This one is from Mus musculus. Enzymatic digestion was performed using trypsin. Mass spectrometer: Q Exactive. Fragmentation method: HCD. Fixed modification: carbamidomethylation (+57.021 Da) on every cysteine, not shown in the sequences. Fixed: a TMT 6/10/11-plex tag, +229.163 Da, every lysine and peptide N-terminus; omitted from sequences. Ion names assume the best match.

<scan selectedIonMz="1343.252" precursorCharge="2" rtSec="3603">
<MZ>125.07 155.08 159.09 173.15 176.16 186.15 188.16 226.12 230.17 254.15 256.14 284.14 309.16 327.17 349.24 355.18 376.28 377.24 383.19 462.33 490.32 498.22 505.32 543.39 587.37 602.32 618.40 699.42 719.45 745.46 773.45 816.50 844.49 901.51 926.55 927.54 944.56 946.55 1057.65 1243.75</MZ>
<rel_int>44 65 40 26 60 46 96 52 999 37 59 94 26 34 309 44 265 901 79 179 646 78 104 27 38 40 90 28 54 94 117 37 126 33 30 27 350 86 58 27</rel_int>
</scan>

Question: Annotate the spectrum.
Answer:
ion	m/z
PG internal	155.08
imm W	159.09
PQ internal	226.12
intact tag	230.17
PGV internal	254.15
PW-CO internal	256.14
PW internal	284.14
PQT-H2O internal	309.16
PQT internal	327.17
a1	349.24
PWA internal	355.18
y1	376.28
b1	377.24
PGVE internal	383.19
a2	462.33
b2	490.32
PGVED internal	498.22
y2	505.32
b3	587.37
y3	618.40
y4	719.45
a4	745.46
b4	773.45
a5	816.50
b5	844.49
y6-H2O	926.55
y6	944.56
y7	1057.65
y9	1243.75

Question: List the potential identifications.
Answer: FLPWATPGVEDSVLPQTLEK (confidence 99%)

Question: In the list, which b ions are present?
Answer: b1, b2, b3, b4 and b5.

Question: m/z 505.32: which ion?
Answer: m/z 505.32 is due to y2, that is, the last 2 residues (EK), charge 1+.

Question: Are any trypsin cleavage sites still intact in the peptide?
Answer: No missed sites.

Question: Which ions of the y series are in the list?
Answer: y1, y2, y3, y4, y6, y7 and y9.